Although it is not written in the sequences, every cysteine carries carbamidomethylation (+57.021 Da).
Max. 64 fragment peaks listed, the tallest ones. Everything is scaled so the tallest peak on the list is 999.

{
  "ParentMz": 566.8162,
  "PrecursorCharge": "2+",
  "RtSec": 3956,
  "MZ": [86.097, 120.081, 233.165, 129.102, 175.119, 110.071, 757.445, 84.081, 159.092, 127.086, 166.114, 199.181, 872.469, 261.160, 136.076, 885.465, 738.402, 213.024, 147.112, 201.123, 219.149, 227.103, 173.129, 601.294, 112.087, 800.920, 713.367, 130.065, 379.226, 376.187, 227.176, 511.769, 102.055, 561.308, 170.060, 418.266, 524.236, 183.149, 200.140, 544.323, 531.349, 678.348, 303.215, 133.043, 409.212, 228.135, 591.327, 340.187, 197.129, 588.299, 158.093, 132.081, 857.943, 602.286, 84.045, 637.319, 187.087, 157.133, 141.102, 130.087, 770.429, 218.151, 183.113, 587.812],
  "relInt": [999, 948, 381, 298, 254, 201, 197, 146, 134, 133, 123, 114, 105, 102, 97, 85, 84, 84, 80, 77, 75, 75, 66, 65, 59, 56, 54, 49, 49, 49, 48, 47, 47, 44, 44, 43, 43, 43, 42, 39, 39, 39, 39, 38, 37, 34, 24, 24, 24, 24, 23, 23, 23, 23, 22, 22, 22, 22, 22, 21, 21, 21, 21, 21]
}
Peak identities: 147.112 y(1) +K; 218.151 y(2) +A; 418.266 y(4) +SL; 531.349 y(5) +L; 757.445 y(7) +PE; 379.226 y(7)++; 872.469 y(8) +D; 261.160 b(2) +FL; 376.187 b(3) +D; 602.286 b(5) +PE; 129.102 y(1)-H2O; 130.087 y(1)-NH3; 200.140 y(2)-H2O; 201.123 y(2)-NH3; 233.165 a(2); 227.103 internal-PE; 340.187 internal-PEL; 84.045 E-H2O immonium; 84.081 K-NH3 immonium; 86.097 L/I immonium; 102.055 E immonium; 120.081 F immonium
Top candidate: FLDPELSLAK (confidence 0.99)
Formula: C53H85N11O16
Mass error: +0.2 ppm
Share of listed intensity explained: 60%
Bonds covered: 6 of 9
From protein: Uncharacterized protein (DPMN_173831, A0A9D4IEK4)
Organism: Dreissena polymorpha
Precursor neutral mass: 1131.618 Da
Order taken from the database: F1-L2, P4-E5, S7-L8

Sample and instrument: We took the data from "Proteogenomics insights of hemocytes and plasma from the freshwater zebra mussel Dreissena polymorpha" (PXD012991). Sample species: Dreissena polymorpha. Proteins were digested with trypsin. Acquired on Q Exactive.